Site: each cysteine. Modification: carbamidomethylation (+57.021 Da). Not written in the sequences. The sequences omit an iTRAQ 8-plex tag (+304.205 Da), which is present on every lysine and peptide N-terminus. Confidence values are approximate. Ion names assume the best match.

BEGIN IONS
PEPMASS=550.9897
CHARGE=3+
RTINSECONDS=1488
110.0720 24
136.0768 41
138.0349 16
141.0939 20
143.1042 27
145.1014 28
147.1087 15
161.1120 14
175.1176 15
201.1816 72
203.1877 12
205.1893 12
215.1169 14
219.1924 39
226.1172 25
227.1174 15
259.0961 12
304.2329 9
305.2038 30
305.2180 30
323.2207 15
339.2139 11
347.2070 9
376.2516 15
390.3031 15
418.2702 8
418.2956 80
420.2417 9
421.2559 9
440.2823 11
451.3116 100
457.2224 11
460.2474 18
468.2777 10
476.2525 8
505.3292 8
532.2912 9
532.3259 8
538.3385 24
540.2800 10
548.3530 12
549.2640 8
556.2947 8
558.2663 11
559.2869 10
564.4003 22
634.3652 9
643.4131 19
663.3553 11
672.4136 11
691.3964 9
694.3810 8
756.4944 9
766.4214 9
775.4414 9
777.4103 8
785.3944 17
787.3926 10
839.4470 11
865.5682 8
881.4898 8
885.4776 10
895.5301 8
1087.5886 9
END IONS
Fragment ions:
- 451.3116: y1
- 564.4003: y2
- 895.5301: y5
- 418.2956: b1
- 643.4131: b3
- 756.4944: b4
- 1087.5886: b7
- 390.3031: a1
Call: IPQLSEDIK
Confidence in the match: near certain
Modified residues: only the fixed ones | Calculated monoisotopic mass: 1649.9813 Da | Precursor error: -20.6 ppm | Share of listed intensity explained: 24% | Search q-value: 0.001 | Order not fixed by the main ion series: P2-Q3, S5-D7

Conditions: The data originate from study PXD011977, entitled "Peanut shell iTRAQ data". The sample was prepared from Arachis hypogaea. Conditions of this sample: run type: fraction series; material: shell; extract: high-pH reversed-phase peptide fraction; itraq channels: mixed treatment conditions. The protease here was trypsin. These spectra were measured on TripleTOF 5600.